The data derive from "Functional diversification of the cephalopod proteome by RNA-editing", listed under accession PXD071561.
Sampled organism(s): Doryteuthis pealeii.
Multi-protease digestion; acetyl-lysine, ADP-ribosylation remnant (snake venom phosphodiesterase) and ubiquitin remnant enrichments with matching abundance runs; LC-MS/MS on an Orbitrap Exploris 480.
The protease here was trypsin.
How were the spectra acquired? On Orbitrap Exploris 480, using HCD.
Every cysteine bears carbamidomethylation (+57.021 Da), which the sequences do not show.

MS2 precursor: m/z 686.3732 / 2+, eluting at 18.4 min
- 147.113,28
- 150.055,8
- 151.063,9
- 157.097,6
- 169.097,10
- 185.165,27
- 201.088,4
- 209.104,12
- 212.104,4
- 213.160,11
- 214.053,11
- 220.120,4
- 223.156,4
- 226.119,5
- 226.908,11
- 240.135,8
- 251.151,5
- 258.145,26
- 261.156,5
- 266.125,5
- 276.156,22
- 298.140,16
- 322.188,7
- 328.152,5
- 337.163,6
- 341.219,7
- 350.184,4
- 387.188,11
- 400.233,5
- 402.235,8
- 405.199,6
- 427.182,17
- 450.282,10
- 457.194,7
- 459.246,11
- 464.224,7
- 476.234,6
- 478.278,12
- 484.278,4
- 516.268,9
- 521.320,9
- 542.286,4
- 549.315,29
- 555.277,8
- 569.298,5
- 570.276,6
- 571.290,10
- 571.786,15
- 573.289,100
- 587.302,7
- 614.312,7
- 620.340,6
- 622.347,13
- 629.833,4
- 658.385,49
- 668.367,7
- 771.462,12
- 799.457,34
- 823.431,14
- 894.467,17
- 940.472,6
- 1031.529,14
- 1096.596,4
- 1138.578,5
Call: LVQHAHIPAEEK [high, 99%]
Modifications: none
Molecular formula: C61H98N18O18
Error: +0.9 ppm
Backbone bonds with an ion: 10 of 11
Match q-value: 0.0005
Order not shown by the fragments: H6-I7
Assigned peaks: 147.113 y1; 169.097 internal PA; 185.165 a2; 201.088 internal AE; 209.104 internal HA; 213.160 b2; 223.156 internal HI-CO; 251.151 internal HI; 258.145 y2-H2O; 266.125 internal QH; 276.156 y2; 298.140 internal PAE; 322.188 internal AHI; 337.163 internal QHA; 341.219 b3; 387.188 y3-H2O; 400.233 b7 2+; 405.199 y3; 427.182 internal PAEE; 450.282 a4; 459.246 internal HAHI; 476.234 y4; 478.278 b4; 484.278 b9 2+; 516.268 y9 2+; 521.320 a5; 549.315 b5; 555.277 y5-H2O; 571.290 y10-H2O 2+; 571.786 y10-NH3 2+; 573.289 y5; 629.833 y11 2+; 668.367 b6-H2O; 771.462 a7; 799.457 b7; 823.431 y7; 894.467 y8; 1031.529 y9; 1096.596 b10